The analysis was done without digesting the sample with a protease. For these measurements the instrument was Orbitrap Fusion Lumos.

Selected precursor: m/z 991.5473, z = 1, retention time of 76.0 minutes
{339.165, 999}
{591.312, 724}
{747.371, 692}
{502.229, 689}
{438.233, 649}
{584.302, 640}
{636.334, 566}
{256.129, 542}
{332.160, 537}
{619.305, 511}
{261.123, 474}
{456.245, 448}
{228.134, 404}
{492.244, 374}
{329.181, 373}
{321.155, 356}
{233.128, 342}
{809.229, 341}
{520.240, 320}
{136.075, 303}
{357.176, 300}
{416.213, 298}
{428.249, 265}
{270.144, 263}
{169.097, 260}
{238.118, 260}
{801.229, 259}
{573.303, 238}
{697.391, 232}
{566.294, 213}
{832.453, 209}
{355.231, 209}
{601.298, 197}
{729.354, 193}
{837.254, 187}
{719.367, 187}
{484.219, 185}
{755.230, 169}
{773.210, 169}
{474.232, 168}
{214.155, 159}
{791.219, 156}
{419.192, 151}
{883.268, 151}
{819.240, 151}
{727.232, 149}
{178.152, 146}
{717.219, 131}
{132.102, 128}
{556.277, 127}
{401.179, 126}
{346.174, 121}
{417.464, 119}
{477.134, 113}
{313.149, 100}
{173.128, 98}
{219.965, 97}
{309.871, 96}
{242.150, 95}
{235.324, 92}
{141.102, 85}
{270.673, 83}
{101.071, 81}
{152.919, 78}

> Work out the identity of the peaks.
y1: 132.102
b2: 261.123
b3: 332.160
b4: 419.192
b5: 520.240
b6: 619.305
b7: 747.371
y3-H2O: 355.231
b4-H2O: 401.179
b5-H2O: 502.229
b6-H2O: 601.298
b7-H2O: 729.354
a2: 233.128
a5: 492.244
a6: 591.312
a7: 719.367
internal-PAS-H2O: 238.118
internal-PAS: 256.129
internal-TVQ: 329.181
internal-PAST: 357.176
internal-STVQ: 416.213
internal-PASTV: 456.245
internal-PASTVQ: 584.302
Q immonium: 101.071
Y immonium: 136.075

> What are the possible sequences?
YPASTVQIL (secure, 99%)

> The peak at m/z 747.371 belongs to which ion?
Ion b7 is the peak at m/z 747.371: the first 7 residues (YPASTVQ), charge 1+.

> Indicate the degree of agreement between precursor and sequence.
theoretical_mz=991.5459; error=+1.4 ppm.

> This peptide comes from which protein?
Nucleolar protein 56 (NOP56, O00567), residues 321 to 329.

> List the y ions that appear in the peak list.
y1.